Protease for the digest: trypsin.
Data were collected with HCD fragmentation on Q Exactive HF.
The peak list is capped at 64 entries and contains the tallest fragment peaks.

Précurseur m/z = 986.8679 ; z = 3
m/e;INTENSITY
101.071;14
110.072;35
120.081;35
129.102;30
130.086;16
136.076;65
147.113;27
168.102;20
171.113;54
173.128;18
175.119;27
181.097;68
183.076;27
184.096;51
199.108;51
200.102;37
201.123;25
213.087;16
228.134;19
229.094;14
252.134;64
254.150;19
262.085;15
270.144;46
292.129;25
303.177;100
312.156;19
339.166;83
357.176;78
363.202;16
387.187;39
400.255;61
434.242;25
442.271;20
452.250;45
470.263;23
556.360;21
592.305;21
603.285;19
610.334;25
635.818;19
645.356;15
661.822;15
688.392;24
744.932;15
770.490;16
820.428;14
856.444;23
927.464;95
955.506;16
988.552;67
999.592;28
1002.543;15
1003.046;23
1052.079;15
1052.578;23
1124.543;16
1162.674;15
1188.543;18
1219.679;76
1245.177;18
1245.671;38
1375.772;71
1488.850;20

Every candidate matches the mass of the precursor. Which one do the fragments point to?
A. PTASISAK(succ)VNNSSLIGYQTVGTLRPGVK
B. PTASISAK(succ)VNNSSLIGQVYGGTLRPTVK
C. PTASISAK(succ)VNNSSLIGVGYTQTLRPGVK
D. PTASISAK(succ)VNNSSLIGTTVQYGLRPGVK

C fits best. Matched ions (b and y): 19 for A, 16 for B, 23 for C and 18 for D.

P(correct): 90%
Peak annotations: 101.071 [imm. Q] | 129.102 [y1-H2O+] | 130.086 [y1-NH3+] | 136.076 [imm. Y] | 147.113 [y1+] | 171.113 [a2+] | 173.128 [internal-SI-CO] | 181.097 [b2-H2O+] | 199.108 [b2+] | 201.123 [internal-SI] | 229.094 [internal-NN] | 252.134 [b3-H2O+] | 254.150 [internal-PGV] | 270.144 [b3+] | 339.166 [b4-H2O+] | 357.176 [b4+] | 387.187 [internal-SAK(succ)] | 400.255 [y4+] | 452.250 [b5-H2O+] | 470.263 [b5+] | 556.360 [y5+] | 592.305 [b11++] | 610.334 [y11++] | 635.818 [b12++] | 688.392 [y13++] | 744.932 [y14++] | 770.490 [y7+] | 856.444 [b8+] | 955.506 [b9+] | 999.592 [y9+] | 1002.543 [y19++] | 1003.046 [y19++ iso1] | 1052.079 [y20++] | 1052.578 [y20++ iso1] | 1162.674 [y10+] | 1219.679 [y11+] | 1245.177 [y23++] | 1245.671 [y23++ iso1] | 1375.772 [y13+] | 1488.850 [y14+]